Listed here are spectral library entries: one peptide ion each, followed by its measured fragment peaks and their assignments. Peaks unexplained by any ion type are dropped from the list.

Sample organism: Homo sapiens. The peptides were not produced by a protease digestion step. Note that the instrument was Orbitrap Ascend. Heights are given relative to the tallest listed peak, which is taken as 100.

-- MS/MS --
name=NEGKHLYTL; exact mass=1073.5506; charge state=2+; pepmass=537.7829
MZ abundance Ion
132.102 4.07 y1
136.076 13.50 Y immonium
216.098 14.02 a2
226.082 10.78 b2-H2O
233.150 31.38 y2
237.123 3.94 YT-CO internal
244.093 9.84 b2
265.118 5.24 YT internal
471.756 5.00 y8-H2O^2
480.760 4.73 y8^2
528.779 10.85 parent-H2O^2
548.257 6.95 b5-H2O
662.329 19.18 b6-NH3
679.352 17.65 b6
814.421 13.69 a7
825.390 10.39 b7-NH3
831.473 33.52 y7
842.416 40.44 b7
915.468 10.56 a8
943.464 16.05 b8
1074.555 100.00 parent
Estimated probability: 0.99

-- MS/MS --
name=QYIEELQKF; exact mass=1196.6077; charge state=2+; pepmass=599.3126
MZ abundance Ion
120.081 52.05 F immonium
136.076 96.27 Y immonium
166.086 40.35 y1
264.134 19.45 a2
294.181 28.89 y2
664.367 18.00 y5
793.414 38.65 y6
886.434 27.33 b7-H2O
904.432 100.00 b7
906.488 23.09 y7
Estimated probability: 0.99